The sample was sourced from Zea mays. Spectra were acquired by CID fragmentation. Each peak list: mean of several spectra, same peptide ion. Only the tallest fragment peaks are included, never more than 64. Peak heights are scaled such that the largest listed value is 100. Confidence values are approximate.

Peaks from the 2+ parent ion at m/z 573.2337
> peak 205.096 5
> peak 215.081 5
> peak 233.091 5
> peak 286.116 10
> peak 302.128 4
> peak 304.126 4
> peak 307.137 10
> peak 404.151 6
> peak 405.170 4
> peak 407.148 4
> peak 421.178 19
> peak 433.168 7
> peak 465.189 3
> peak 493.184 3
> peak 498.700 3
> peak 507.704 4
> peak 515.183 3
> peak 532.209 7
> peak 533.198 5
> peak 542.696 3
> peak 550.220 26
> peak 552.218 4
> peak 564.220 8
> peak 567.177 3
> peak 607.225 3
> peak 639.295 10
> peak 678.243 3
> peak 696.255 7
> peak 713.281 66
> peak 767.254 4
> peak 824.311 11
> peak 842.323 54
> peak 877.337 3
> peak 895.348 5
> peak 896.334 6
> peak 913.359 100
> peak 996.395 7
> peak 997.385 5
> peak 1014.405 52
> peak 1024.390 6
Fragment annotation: 307.137 is y2 +C[+57.0215]K | 421.178 is y3 +N | 550.220 is y4 +E | 713.281 is y5 +Y | 842.323 is y6 +E | 913.359 is y7 +A | 1014.405 is y8 +T | 507.704 is y8^2 | 233.091 is b2 +MT | 304.126 is b3 +A | 433.168 is b4 +E | 404.151 is y3-NH3 | 532.209 is y4-H2O | 533.198 is y4-NH3 | 696.255 is y5-NH3 | 824.311 is y6-H2O | 895.348 is y7-H2O | 896.334 is y7-NH3 | 996.395 is y8-H2O | 997.385 is y8-NH3 | 498.700 is y8-H2O^2 | 215.081 is b2-H2O | 286.116 is b3-H2O | 205.096 is a2 | 405.170 is a4 | 564.220 is precursor-H2O^2 | 302.128 is internal TAE | 407.148 is internal YEN | 465.189 is internal TAEY | 493.184 is internal AEYE | 567.177 is internal YENC[+57.0215]
Proposed sequence: MTAEYENC[+57.0215]K - 0.99
Mods: carbamidomethylation on C8
Matched intensity: 92%
Residues the ladder does not order: C8-K9